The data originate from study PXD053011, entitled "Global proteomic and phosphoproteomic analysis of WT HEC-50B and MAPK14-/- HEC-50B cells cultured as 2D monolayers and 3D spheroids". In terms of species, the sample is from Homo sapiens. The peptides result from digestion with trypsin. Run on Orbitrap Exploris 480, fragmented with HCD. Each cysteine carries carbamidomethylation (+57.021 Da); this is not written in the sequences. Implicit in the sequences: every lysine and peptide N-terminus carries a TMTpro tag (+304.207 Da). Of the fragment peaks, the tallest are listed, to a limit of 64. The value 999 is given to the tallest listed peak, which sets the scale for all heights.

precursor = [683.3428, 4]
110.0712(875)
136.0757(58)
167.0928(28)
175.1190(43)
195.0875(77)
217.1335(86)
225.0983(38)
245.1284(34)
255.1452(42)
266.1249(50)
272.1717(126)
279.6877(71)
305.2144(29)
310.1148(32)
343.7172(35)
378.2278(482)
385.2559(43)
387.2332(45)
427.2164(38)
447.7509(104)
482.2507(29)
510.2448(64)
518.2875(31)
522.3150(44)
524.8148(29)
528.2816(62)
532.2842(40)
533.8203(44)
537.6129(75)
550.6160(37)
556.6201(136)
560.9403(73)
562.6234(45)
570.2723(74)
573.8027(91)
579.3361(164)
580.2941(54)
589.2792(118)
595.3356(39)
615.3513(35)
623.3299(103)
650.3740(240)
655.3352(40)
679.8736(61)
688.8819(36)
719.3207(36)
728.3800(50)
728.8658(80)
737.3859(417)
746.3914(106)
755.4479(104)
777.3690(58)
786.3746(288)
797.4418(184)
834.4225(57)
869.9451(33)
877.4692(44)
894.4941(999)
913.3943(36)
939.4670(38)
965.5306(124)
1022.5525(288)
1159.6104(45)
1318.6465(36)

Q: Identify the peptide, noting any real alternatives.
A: PRQS(+79.97)PLTYEDHGAPFAGHLPR
Posterior probability: 0.99

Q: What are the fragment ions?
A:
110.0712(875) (imm(H))
136.0757(58) (imm(Y))
167.0928(28) (int. HG-CO)
175.1190(43) (y1)
195.0875(77) (int. HG)
217.1335(86) (int. PF-CO)
225.0983(38) (?)
245.1284(34) (int. PF)
255.1452(42) (y2-NH3)
266.1249(50) (int. HGA)
272.1717(126) (y2)
279.6877(71) (b2²⁺)
305.2144(29) (intact tag)
310.1148(32) (int. DHG)
343.7172(35) (b3²⁺)
378.2278(482) (b4-H3PO4²⁺)
385.2559(43) (y3)
387.2332(45) (?)
427.2164(38) (b4²⁺)
447.7509(104) (y8²⁺)
482.2507(29) (?)
510.2448(64) (int. PFAGH)
518.2875(31) (?)
522.3150(44) (y4)
524.8148(29) (?)
528.2816(62) (?)
532.2842(40) (b6²⁺)
533.8203(44) (b7-H3PO4²⁺)
537.6129(75) (?)
550.6160(37) (?)
556.6201(136) (?)
560.9403(73) (?)
562.6234(45) (?)
570.2723(74) (b11³⁺)
573.8027(91) (b7-H2O²⁺)
579.3361(164) (y5)
580.2941(54) (?)
589.2792(118) (b12³⁺)
595.3356(39) (?)
615.3513(35) (b8-H3PO4²⁺)
623.3299(103) (int. PFAGHL)
650.3740(240) (y6)
655.3352(40) (b8-H2O²⁺)
679.8736(61) (b9-H3PO4²⁺)
688.8819(36) (?)
719.3207(36) (int. PLTYED)
728.3800(50) (?)
728.8658(80) (b9²⁺)
737.3859(417) (b10-H3PO4²⁺)
746.3914(106) (?)
755.4479(104) (b4-H3PO4)
777.3690(58) (b10-H2O²⁺)
786.3746(288) (b10²⁺)
797.4418(184) (y7)
834.4225(57) (b12-H3PO4²⁺)
869.9451(33) (b13-H3PO4²⁺)
877.4692(44) (y8-NH3)
894.4941(999) (y8)
913.3943(36) (?)
939.4670(38) (y17²⁺)
965.5306(124) (y9)
1022.5525(288) (y10)
1159.6104(45) (y11)
1318.6465(36) (?)

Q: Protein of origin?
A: Nuclear receptor corepressor 2 (NCOR2, Q9Y618), residues 1536 to 1556.